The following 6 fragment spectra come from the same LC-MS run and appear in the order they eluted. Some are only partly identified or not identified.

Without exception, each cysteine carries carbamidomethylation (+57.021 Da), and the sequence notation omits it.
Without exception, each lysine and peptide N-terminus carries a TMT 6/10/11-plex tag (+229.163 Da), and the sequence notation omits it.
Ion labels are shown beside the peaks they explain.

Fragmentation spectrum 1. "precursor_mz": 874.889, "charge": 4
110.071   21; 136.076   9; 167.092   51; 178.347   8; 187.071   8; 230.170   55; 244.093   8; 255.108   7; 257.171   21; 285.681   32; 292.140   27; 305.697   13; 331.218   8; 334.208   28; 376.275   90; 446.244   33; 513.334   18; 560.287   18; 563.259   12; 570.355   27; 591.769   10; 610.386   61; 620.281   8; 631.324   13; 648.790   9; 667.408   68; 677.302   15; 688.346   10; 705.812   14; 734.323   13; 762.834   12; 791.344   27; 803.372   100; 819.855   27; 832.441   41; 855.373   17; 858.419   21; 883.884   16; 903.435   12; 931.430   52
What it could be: unassigned

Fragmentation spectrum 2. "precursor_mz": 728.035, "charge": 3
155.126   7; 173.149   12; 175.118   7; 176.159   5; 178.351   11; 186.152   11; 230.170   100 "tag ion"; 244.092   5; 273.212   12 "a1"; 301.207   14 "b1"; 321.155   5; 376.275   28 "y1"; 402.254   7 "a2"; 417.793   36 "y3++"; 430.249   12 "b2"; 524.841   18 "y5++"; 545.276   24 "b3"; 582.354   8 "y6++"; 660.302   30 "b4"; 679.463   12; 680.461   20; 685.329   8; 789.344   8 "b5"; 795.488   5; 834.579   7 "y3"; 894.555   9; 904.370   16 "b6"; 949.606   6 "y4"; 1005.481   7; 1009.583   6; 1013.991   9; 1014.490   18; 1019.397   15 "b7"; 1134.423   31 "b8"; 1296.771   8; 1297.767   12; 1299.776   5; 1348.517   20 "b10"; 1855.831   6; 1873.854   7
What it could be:
- AEDDEDDDVDTKK | 99%
Termini: one end was not made by the enzyme

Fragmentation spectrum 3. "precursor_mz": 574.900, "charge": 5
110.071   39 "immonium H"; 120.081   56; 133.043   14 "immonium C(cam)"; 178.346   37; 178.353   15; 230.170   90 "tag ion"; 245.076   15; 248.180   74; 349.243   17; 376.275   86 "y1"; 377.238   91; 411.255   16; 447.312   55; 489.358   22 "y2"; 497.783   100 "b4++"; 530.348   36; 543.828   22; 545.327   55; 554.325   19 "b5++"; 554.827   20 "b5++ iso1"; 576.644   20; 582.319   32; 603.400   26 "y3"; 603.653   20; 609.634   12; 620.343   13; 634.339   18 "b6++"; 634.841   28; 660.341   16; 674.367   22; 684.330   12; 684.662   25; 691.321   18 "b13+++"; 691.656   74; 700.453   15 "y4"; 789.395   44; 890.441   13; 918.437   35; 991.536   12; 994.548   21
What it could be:
- KYEDICPSTHNMDVPNIK with a sodium ion in place of a proton (+21.982 Da); the site is not settled | 40%
- something else | 60%

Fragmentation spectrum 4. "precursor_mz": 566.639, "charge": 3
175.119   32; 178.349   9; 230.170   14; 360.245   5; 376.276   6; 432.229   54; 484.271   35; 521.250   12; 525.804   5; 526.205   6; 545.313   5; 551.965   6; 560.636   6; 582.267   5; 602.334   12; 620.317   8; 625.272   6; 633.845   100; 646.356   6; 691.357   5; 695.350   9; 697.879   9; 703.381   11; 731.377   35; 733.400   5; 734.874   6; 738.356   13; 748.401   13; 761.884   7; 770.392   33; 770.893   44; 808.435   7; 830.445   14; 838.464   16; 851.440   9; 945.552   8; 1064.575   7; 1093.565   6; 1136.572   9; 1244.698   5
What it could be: none found

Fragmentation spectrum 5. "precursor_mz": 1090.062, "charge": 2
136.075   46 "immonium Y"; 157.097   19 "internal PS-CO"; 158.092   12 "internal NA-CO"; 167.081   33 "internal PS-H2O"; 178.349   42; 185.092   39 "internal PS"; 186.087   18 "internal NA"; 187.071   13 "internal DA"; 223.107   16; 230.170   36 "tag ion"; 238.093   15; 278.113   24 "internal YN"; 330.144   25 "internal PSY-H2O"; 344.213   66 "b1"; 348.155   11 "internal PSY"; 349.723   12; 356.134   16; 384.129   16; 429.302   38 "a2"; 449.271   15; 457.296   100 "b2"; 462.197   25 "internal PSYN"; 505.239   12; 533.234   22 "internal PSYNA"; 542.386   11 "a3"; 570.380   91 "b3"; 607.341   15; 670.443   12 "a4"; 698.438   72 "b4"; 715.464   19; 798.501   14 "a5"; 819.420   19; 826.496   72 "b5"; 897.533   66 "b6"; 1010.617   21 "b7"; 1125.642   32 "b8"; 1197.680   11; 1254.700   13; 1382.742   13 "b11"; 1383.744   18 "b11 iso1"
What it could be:
- NIIQQAIDAGEVPSYNAF | 99%
Protein: DnaJ homolog subfamily C member 9 (DNAJC9, Q8WXX5) | Termini: one end was not made by the enzyme

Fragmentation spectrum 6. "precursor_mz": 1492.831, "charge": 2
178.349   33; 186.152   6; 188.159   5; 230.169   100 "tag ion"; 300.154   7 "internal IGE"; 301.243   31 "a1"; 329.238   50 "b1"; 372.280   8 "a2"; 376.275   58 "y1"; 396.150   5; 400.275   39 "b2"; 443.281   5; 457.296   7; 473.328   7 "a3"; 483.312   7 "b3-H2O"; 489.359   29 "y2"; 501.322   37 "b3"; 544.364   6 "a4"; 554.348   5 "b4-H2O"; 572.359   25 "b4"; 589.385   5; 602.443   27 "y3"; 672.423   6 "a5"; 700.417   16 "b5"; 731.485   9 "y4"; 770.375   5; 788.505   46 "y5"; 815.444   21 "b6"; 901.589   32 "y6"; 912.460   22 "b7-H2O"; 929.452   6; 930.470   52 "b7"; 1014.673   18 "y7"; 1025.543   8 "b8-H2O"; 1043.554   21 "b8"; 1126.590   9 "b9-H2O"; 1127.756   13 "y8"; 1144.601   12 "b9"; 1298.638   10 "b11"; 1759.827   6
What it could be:
- VATAQDDITGD(-18.01)GTTSNVLIIGELLK | 80%
- something else | 20%

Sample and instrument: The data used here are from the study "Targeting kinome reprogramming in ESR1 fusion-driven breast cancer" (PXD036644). The study's record names Homo sapiens and Mus musculus. Sample conditions: material: patient-derived xenograft tumor; clinical group: ER-positive breast cancer; fraction: 04. The protease used was trypsin. Measured on LTQ Orbitrap (HCD).